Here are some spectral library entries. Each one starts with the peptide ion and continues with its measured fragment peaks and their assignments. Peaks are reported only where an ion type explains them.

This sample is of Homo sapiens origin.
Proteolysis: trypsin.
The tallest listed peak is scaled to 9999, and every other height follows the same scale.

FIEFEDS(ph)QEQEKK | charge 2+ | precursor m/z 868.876
peak 390.205 I=6908 [b3]
peak 404.250 I=3729 [y3]
peak 536.218 I=3873 [y8(2+)]
peak 729.799 I=5308 [y11-18(2+)]
peak 738.799 I=8549 [y11(2+)]
peak 746.346 I=4016 [y12-98(2+)]
peak 781.337 I=2664 [b6]
peak 786.332 I=3279 [y12-18(2+)]
peak 795.334 I=3914 [y12(2+)]
peak 819.886 I=9999 [p-98(2+)]
peak 858.448 I=3054 [y7-98]
peak 860.366 I=2479 [p-17(2+)]
peak 956.409 I=4612 [y7]
peak 1102.494 I=3198 [y9-98]
Chance of being right: 0.99